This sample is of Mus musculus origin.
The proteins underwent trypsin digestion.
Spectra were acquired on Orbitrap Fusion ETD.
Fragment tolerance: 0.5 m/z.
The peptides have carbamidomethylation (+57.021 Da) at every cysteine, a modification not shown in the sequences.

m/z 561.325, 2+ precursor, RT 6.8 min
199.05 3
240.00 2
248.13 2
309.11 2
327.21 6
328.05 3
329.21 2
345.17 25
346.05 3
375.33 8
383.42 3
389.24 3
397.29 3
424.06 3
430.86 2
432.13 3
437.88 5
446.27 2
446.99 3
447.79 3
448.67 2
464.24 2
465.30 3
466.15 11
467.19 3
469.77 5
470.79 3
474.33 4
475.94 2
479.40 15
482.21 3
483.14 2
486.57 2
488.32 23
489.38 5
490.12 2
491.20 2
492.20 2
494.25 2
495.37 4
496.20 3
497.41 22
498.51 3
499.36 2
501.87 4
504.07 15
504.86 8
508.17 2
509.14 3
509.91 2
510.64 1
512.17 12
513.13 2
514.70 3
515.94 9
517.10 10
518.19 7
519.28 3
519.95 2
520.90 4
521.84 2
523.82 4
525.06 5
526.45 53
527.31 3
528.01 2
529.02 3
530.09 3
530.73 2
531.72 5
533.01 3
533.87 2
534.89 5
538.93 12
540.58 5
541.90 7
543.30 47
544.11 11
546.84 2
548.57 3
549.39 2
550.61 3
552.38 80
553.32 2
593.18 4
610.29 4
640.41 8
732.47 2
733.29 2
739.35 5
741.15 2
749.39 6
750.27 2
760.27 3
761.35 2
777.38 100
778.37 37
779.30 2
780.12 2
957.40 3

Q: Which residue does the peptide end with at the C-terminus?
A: Lysine, written K.

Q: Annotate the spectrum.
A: a2 (199.05); y2 (248.13); y3-H2O (327.21); y3 (345.17); y4-H2O (464.24); b8-H2O^2+ (479.40); y4 (482.21); b8^2+ (488.32); b4-H2O (494.25); b4 (512.17); b4 iso1 (513.13); precursor-H2O^2+ (552.38); y5 (610.29); b5 (640.41); y6 (739.35); b6 (777.38); b6 iso1 (778.37); b8-H2O (957.40)

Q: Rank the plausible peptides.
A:
1) LIREQHPTK: firm, 99%

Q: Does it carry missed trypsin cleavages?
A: Yes, 1: after R3.